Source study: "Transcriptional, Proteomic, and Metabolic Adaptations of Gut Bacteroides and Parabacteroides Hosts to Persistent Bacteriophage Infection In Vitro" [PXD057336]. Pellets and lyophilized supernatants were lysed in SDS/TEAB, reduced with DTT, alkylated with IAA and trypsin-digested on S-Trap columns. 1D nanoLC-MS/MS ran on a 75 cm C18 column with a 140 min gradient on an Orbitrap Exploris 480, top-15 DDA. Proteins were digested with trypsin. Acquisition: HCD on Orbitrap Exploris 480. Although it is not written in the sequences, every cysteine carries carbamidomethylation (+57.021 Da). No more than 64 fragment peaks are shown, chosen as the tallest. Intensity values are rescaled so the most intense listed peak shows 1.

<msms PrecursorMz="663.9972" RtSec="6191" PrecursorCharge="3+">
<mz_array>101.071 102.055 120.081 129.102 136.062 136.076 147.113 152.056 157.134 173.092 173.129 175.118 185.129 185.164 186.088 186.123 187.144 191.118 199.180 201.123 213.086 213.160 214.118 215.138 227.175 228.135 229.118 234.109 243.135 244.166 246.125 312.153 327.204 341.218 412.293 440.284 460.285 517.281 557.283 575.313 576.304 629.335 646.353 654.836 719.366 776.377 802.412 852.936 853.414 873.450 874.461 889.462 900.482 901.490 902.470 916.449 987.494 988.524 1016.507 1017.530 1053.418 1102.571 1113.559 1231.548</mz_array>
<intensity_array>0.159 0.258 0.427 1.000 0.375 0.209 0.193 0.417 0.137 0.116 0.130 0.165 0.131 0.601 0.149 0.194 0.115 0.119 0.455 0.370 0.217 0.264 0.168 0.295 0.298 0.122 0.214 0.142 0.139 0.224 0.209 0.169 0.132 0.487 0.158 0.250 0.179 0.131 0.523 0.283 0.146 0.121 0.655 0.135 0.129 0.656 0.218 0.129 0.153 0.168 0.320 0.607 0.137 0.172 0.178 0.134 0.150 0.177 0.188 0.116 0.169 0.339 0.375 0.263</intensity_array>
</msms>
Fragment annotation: 102.055: imm. E; 175.118: y1; 214.118: b4-NH3 2+; 460.285: y4; 575.313: y5; 646.353: y6; 874.461: y8; 916.449: b8; 1231.548: b11
Shortlist:
* AMIKEEVDAEDIADVVSR - highly likely, 90%
Molecular formula: C83H140N22O32S | Calculated mass: 1988.9725 Da | Error: -1.4 ppm | Explained intensity: 15% | Bonds covered: 7 of 17 | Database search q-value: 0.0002 | Neutral mass: 1988.970 Da | Order not fixed by the main ion series: A1-D8, A9-E10, V15-S17
Probably mixed in: IINVLGSDGKLAE, 2+, precursor 664.87. Ions: 227.175: b2; 341.218: b3; 440.284: b4; 776.377: y8; 889.462: y9; 988.524: y10; 1102.571: y11